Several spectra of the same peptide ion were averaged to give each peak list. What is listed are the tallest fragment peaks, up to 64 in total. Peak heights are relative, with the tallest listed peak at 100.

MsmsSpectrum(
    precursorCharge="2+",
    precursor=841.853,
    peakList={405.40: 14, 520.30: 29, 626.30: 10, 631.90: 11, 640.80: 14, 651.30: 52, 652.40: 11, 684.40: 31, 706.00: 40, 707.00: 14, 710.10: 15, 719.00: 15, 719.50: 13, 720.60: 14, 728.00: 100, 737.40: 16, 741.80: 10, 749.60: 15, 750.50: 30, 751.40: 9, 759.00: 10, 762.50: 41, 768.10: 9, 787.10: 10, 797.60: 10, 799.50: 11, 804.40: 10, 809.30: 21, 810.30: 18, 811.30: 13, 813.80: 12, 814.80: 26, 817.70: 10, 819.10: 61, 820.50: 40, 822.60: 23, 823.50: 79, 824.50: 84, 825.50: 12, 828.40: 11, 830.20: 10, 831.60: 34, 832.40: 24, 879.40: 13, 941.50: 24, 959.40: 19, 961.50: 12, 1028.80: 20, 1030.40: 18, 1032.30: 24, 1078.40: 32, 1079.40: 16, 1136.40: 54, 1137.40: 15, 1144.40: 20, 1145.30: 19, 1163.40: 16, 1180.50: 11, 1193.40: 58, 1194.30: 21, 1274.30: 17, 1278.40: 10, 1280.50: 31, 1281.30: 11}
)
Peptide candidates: {"DISSSGPC(cam)EVMDTER": 0.99}
Chemical formula: C65H107N19O29S2; Theoretical neutral mass: 1681.6924 Da; Bonds covered: 10 of 14; Stretches of unproven order: D1-I2, P7-C8, T13-R15
What each peak is: 728.00 is y13(2+), 1193.40 is y10, 1136.40 is y9, 651.30 is y5, 1280.50 is y11, 684.40 is y12(2+), 750.50 is y6, 520.30 is y4, 1032.30 is b10, 1194.30 is y10 M+1, 1163.40 is b11, 1137.40 is y9 M+1, 405.40 is y3, 640.80 is y11(2+), 879.40 is y7, 1281.30 is y11 M+1, 652.40 is y5 M+1, 804.40 is b8, 1278.40 is b12, 626.30 is b7-H2O, 751.40 is y6 M+1

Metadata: This one is from Rattus norvegicus. Acquired with CID fragmentation. Fragment m/z values are accurate only to about 0.5.